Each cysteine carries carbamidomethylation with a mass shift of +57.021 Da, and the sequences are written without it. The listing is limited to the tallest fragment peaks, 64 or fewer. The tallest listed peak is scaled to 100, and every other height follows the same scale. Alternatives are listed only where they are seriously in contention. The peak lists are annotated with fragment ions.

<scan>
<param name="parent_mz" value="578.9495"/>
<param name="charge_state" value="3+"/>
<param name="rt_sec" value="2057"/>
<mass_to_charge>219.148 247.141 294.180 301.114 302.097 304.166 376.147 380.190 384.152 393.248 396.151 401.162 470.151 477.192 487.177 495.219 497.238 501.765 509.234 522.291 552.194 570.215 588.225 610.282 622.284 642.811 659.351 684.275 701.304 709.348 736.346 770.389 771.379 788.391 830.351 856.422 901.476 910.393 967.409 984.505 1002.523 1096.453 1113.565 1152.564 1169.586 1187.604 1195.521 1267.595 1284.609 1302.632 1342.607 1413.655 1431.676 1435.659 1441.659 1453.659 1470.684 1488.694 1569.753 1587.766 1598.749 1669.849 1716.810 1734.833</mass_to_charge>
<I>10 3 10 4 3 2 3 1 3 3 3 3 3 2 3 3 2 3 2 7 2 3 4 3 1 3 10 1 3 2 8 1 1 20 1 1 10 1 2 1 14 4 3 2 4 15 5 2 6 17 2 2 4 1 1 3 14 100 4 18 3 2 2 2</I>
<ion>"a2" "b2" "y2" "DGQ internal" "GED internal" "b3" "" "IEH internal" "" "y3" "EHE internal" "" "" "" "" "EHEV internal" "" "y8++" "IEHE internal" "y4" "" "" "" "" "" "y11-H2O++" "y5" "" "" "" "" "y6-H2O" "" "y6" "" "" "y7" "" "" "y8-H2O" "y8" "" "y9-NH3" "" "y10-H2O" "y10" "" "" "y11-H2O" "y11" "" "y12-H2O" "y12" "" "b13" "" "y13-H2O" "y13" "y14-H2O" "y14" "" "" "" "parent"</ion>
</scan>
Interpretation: FVGEDGQTIEHEVFK (0.99)
Modified residues: none
Calculated monoisotopic mass: 1733.8261 Da
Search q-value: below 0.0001
Species: Caulobacter vibrioides

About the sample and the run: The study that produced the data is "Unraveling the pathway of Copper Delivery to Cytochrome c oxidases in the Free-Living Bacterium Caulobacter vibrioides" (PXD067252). Organism of origin: Caulobacter vibrioides NA1000. The sample: strain: NA1000; material: whole cells. Protein cleavage by trypsin. Source instrument: timsTOF Pro.